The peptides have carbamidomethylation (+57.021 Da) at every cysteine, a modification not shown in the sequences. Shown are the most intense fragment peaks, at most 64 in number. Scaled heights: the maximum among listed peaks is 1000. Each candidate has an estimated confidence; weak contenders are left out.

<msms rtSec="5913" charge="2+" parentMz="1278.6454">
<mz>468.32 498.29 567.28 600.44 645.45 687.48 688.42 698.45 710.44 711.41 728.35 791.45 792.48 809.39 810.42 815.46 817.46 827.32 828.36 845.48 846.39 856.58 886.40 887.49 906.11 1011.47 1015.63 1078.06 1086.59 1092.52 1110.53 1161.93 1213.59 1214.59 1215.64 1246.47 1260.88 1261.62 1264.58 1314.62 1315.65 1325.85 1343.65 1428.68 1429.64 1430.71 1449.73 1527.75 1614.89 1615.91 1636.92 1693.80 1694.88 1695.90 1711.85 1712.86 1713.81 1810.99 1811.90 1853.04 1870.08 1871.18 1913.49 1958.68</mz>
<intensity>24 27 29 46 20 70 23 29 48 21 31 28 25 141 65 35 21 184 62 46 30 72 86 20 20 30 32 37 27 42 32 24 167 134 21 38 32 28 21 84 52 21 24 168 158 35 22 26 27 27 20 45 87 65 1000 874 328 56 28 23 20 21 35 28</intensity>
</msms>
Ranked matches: {"ESSVLETVPSVNTPTEAQSPLQSR": "99%"}
Fragment ions:
b5-H2O+ 498.29
y5+ 600.44
b6+ 645.45
y6+ 687.48
y6+ M+1 688.42
b7-H2O+ 728.35
y7+ 815.46
a8+ 817.46
b8-H2O+ 827.32
b8-H2O+ M+1 828.36
b8+ 845.48
b8+ M+1 846.39
y16++ 856.58
y8+ 886.40
y8+ M+1 887.49
y17++ 906.11
b10-H2O+ 1011.47
y9+ 1015.63
b11-H2O+ 1110.53
y11+ 1213.59
y11+ M+1 1214.59
y12+ 1314.62
b13+ 1343.65
y13+ 1428.68
y13+ M+1 1429.64
y14+ 1527.75
y15+ 1614.89
y15+ M+1 1615.91
y16-H2O+ 1693.80
y16-NH3+ 1694.88
y16-NH3+ M+1 1695.90
y16+ 1711.85
y16+ M+1 1712.86
y17+ 1810.99
y17+ M+1 1811.90
b18+ 1870.08
b18+ M+1 1871.18

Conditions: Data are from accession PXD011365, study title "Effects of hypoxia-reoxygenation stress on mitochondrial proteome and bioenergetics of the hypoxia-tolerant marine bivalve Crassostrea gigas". The sample was sourced from Magallana gigas. Sample details: material: gill mitochondria; extract: phosphoprotein-enriched mitochondrial proteins. Peptides were produced with trypsin as the protease. Fragmented using CID. Fragments were measured at unit resolution, so match them within 0.5 m/z.